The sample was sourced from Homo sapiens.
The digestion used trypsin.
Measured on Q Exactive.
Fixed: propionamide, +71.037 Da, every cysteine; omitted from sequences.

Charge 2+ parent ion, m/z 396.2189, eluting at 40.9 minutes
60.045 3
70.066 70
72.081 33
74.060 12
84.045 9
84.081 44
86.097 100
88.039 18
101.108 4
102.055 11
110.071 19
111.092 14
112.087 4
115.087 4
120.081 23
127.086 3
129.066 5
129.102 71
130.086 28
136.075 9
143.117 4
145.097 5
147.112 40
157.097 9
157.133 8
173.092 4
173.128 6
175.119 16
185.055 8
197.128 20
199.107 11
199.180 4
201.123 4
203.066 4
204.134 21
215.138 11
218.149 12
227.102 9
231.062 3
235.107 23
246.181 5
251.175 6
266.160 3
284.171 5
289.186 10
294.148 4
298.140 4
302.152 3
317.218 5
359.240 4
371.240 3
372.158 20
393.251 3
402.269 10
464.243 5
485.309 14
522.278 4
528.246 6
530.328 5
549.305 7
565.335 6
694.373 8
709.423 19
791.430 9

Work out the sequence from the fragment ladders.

With m/z 396.2189 and charge 2+, the precursor has a neutral mass of 790.423 Da.

y ions read from the C-terminal end; the starting point is water plus a proton (19.018):
y1 147.112: +128.094 = K
y2 246.181: +99.069 = V
y3 393.251: +147.070 = F
y5 565.335: +172.084 = a gap consistent with A + T
From the final y ion to the whole peptide (MH+): 226.10 = a gap consistent with E + P

b ladder, starting at 1.007 for a proton, read from the N-terminus:
b2 227.102: +226.095 = a gap consistent with E + P
b3 298.140: +71.038 = A

b 298.140 plus y 393.251 differs from the neutral mass plus two protons by 101.05 = T

So far the sequence reads {226.095}ATFVK, with masses in place of the unread parts.

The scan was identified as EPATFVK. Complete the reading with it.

Gap 226.095 -> EP (226.095)
The whole peptide comes to 790.423 Da, against 790.423 measured.

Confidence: fairly confident
Peak labels: 70.066: imm P, 72.081: imm V, 74.060: imm T, 84.045: imm E-H2O, 84.081: imm K-NH3, 101.108: imm K, 102.055: a1, 120.081: imm F, 129.102: y1-H2O, 130.086: y1-NH3, 147.112: y1, 199.107: a2, 227.102: b2, 246.181: y2, 298.140: b3, 393.251: y3, 528.246: b5-H2O, 565.335: y5, 791.430: p